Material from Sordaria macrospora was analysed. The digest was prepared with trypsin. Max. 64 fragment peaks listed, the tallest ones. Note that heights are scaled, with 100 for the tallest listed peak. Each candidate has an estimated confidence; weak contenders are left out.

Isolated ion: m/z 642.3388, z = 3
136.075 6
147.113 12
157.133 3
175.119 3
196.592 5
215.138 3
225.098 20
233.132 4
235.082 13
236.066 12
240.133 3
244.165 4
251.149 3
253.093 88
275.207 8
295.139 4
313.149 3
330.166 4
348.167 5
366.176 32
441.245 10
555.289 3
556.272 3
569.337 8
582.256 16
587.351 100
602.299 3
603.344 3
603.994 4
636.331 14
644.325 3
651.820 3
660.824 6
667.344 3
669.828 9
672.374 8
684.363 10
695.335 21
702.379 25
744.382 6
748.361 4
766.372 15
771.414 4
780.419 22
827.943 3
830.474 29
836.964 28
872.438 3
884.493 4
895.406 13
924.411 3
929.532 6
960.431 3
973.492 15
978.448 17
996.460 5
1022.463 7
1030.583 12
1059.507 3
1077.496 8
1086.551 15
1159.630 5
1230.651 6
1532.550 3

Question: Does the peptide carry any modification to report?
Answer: Yes. Mods: deamidation on N1.

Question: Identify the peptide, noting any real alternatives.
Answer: N(deam)HLTDLAETVKDPSQKK
Assignment confidence: very strong, 99%

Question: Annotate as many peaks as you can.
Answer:
147.113  y1
275.207  y2
587.351  y5
702.379  y6
830.474  y7
929.532  y8
1030.583  y9
1159.630  y10
1230.651  y11
672.374  y12 2+
780.419  y14 2+
836.964  y15 2+
603.994  y16 3+
253.093  b2
366.176  b3
582.256  b5
695.335  b6
348.167  b6 2+
766.372  b7
895.406  b8
996.460  b9
669.828  b12 2+
569.337  y5-H2O
684.363  y6-H2O
771.414  y14-H2O 2+
827.943  y15-H2O 2+
235.082  b2-H2O
236.066  b2-NH3
748.361  b7-H2O
978.448  b9-H2O
660.824  b12-H2O 2+
225.098  a2
667.344  a6
636.331  prec-H2O 3+
215.138  int(LT)
251.149  int(HL)
295.139  int(PSQ-H2O)
313.149  int(PSQ)
330.166  int(LTD)
441.245  int(PSQK)